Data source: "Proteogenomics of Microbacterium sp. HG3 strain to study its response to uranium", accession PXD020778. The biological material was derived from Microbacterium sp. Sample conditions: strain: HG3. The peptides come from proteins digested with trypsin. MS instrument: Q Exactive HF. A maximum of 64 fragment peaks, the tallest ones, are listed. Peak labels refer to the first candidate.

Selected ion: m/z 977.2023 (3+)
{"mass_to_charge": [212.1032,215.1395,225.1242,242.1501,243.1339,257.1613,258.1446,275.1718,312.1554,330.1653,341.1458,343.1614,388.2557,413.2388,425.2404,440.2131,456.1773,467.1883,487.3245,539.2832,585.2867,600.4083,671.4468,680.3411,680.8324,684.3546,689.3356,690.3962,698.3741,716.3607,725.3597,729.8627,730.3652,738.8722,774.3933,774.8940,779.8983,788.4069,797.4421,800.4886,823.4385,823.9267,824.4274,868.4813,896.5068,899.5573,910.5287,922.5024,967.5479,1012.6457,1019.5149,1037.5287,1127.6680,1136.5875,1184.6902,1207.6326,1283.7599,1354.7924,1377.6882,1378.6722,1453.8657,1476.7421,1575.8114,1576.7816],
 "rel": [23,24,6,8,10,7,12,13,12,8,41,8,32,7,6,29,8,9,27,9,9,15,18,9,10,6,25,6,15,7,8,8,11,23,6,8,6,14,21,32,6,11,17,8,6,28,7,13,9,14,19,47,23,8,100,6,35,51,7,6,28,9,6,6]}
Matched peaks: {"y11": 1184.6902, "y13": 1354.7924, "b9": 1037.5287, "int. PNE": 341.1458, "y12": 1283.7599, "y7": 800.4886, "y3": 388.2557, "int. PNEV": 440.2131, "y8": 899.5573, "y14": 1453.8657, "y4": 487.3245, "b12^2": 689.3356, "a2": 215.1395, "y10": 1127.6680, "int. PN": 212.1032, "b13^2": 738.8722, "b9-H2O": 1019.5149, "y6": 671.4468, "b15^2 isotope": 824.4274, "y5": 600.4083, "y9": 1012.6457, "b14^2": 788.4069, "b8": 922.5024, "y2": 275.1718, "y2-NH3": 258.1446, "b3-H2O": 312.1554, "b13-NH3^2": 730.3652, "b15^2": 823.9267, "b2": 243.1339, "b13": 1476.7421, "int. HDVD": 467.1883, "int. PNEVV": 539.2832, "int. LQ": 242.1501, "b3": 330.1653, "int. NEV": 343.1614, "b13-H2O^2": 729.8627, "int. LVEA": 413.2388, "y2-H2O": 257.1613, "b7": 823.4385, "b14-NH3^2": 779.8983, "b2-H2O": 225.1242, "b14": 1575.8114, "b6-H2O": 690.3962, "b4-H2O": 425.2404}
Match: ELSIKHDVDPNEVVAVGDLVEALVLQK (0.99)
Mods: none
Formula: C130H217N33O43
Intensity explained: 84%
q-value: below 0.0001
Precursor neutral mass: 2928.585 Da
Order taken from the database: E1-L2, I4-D7, P10-E12, Q26-K27